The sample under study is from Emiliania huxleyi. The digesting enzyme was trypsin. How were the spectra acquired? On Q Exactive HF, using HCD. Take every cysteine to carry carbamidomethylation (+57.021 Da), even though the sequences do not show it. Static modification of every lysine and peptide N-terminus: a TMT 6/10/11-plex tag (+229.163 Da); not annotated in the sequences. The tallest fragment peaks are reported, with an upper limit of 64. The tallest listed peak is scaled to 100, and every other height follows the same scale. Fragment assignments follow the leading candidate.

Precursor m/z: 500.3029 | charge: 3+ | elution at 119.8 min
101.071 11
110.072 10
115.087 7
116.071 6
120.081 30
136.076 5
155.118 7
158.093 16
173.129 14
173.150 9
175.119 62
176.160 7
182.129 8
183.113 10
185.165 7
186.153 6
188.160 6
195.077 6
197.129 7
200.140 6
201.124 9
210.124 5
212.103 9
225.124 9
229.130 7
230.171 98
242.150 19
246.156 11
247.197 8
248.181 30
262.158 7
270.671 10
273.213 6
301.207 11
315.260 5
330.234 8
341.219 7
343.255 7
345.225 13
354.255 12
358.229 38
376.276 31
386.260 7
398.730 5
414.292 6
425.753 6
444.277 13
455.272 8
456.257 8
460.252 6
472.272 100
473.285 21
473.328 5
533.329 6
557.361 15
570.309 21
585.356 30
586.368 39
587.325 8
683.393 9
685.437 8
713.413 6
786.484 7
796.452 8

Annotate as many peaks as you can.
mz,ion
175.119,y1
246.156,y2
345.225,y3
473.285,y4
586.368,y5
685.437,y6
786.484,y7
358.229,b1
472.272,b2
585.356,b3
713.413,b4
158.093,y1-17
229.130,y2-17
455.272,y4-18
456.257,y4-17
796.452,b5-18
330.234,a1
444.277,a2
557.361,a3
173.129,int. TV-28
183.113,int. TV-18
201.124,int. TV
242.150,int. LQ
341.219,int. VIQ
101.071,imm. Q
230.171,intact tag

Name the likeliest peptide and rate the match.
- QNLQTVIQVAR (99%)